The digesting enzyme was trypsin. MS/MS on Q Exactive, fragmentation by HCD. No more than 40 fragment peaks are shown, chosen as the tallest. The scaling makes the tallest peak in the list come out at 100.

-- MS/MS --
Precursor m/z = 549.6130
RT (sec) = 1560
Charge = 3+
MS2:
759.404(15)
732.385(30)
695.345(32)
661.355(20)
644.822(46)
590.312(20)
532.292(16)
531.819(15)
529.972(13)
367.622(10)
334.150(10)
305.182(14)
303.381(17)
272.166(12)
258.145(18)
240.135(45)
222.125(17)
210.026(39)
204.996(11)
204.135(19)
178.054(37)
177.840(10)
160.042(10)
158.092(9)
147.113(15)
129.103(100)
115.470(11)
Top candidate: EKTPTDDKAAGEVTGK [0.99]
Mods: none; Elemental formula: C68H115N19O28; Calculated monoisotopic mass: 1645.8159 Da; Intensity explained: 61%; Bond coverage: 9 of 15; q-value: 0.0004; Residues whose order the peaks leave open: P4-K8, G11-V13
Peaks accounted for:
129.10  y1-H2O
147.11  y1
204.14  y2
240.14  b2-H2O
258.15  b2
305.18  y3
590.31  y6
644.82  y13(2+)
661.36  y7
695.35  y14(2+)
732.39  y8
759.40  y15(2+)